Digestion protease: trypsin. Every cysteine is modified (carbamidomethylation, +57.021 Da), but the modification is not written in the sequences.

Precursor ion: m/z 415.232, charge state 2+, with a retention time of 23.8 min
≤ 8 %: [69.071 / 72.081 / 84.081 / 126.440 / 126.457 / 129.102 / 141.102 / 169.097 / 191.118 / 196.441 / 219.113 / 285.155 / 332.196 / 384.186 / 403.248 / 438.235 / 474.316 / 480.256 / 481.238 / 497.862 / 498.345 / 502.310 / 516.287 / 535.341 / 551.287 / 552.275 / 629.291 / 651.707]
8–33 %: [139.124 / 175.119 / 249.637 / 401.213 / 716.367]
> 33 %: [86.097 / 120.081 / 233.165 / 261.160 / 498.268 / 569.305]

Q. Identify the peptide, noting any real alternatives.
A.
1. IFAPPER (almost certain)

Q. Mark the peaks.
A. 86.097 imm(L/I), 120.081 imm(F), 141.102 int AP-CO, 169.097 int AP, 175.119 y1+, 191.118 int FA-CO, 219.113 int FA, 233.165 a2+, 249.637 y4++, 261.160 b2+, 285.155 y5++, 332.196 b3+, 384.186 y3-NH3+, 401.213 y3+, 480.256 y4-H2O+, 481.238 y4-NH3+, 498.268 y4+, 551.287 y5-H2O+, 552.275 y5-NH3+, 569.305 y5+, 716.367 y6+